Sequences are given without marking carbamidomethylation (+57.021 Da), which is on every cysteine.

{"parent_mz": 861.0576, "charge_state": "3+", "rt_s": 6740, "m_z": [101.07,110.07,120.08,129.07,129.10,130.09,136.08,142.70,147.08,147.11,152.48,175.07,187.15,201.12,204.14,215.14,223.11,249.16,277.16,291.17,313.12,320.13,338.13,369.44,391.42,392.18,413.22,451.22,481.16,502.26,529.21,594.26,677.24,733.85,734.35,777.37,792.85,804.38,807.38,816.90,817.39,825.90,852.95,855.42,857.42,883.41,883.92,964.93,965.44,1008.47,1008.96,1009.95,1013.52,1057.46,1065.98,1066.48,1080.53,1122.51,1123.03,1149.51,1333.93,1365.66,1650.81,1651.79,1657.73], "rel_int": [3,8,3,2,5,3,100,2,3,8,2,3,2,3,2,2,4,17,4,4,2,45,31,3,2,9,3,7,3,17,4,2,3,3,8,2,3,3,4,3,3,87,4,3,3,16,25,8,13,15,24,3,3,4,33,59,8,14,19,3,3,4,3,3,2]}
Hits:
- SSYIDSYDPSTGEVYCRVPNSGK | 99%
Elemental formula: C110H165N29O41S | Monoisotopic mass: 2580.1438 Da | Precursor error: +2.8 ppm | Protein match: 2-aminomuconic semialdehyde dehydrogenase (ALDH8A1, Q9H2A2) | Position in protein: 22-44
Matched peaks: y1-H2O 129.10 | y1-NH3 130.09 | Imm-Y 136.08 | a2 147.08 | y1 147.11 | b2 175.07 | y2 204.14 | int. YI-CO 249.16 | int. YI 277.16 | y3 291.17 | b3-H2O 320.13 | b3 338.13 | int. YID 392.18 | b4 451.22 | int. DSYD 481.16 | y5 502.26 | y13++ 733.85 | y14++ 777.37 | y15-H2O++ 816.90 | y15-NH3++ 817.39 | y15++ 825.90 | y16++ 883.41 | y16++ iso1 883.92 | y17++ 964.93 | y18++ 1008.47 | y19-NH3++ 1057.46 | y19++ 1065.98 | y19++ iso1 1066.48 | y9 1080.53 | y20++ 1122.51 | y12 1365.66 | y15 1650.81

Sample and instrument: The sample was prepared from Homo sapiens. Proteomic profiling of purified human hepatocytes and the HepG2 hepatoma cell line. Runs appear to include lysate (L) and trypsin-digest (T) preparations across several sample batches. Recorded for this sample: method: Q Exactive, LC-MS/MS. Note that fragmentation was by HCD.